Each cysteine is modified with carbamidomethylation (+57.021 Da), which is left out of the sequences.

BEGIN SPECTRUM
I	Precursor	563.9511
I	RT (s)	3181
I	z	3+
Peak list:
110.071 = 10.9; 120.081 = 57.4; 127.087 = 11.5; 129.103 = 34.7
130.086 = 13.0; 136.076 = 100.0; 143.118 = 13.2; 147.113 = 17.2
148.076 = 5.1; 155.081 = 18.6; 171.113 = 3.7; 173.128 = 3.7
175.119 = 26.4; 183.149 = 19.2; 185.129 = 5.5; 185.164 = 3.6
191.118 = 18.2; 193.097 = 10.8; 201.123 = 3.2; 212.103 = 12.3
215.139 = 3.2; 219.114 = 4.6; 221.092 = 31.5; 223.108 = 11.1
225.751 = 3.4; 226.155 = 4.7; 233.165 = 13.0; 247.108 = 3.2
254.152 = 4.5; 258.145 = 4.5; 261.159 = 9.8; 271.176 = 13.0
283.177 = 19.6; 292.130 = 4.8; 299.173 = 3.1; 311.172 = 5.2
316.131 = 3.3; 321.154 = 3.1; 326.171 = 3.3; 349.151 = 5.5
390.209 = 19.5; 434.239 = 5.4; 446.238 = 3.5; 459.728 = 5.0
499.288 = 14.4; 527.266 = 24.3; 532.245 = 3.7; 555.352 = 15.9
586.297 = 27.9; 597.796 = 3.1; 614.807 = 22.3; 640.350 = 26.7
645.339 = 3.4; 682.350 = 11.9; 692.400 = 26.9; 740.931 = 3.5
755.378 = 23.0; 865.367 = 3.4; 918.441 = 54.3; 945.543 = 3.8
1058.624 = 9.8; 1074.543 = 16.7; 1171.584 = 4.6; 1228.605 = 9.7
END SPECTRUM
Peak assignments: 175.119: y1 +R | 390.209: y3 +SQ | 527.266: y4 +H | 640.350: y5 +I | 755.378: y6 +D | 918.441: y7 +Y | 459.728: y7^2 | 1171.584: y10 +PGV | 586.297: y10^2 | 1228.605: y11 +G | 614.807: y11^2 | 221.092: b2 +YG | 292.130: b3 +A | 349.151: b4 +G | 193.097: a2 | 321.154: a4 | 127.087: internal GP-28 | 143.118: internal GI-28 | 155.081: internal GP | 171.113: internal GI | 212.103: internal GPG | 254.152: internal PGV | 299.173: internal GAGI | 311.172: internal GPGV | 110.071: H immonium | 136.076: Y immonium
ID: YGAGIGPGVYDIHSQR 99%
Modified residues: none | Error: +2.6 ppm | Backbone bonds with an ion: 11 of 15 | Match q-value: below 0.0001 | Protein match: 5-methyltetrahydropteroyltriglutamate--homocysteine S-methyltransferase (A0A3Q7E9H1) | Protein positions: 754-769 | Precursor neutral mass: 1688.831 Da | Order taken from the database: Y1-G2, P7-V9, S14-Q15

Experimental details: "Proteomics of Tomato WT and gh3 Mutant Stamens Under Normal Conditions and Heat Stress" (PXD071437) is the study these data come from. The sample under study is from Solanum lycopersicum. The peptides result from digestion with trypsin. Mass spectrometer used: Q Exactive.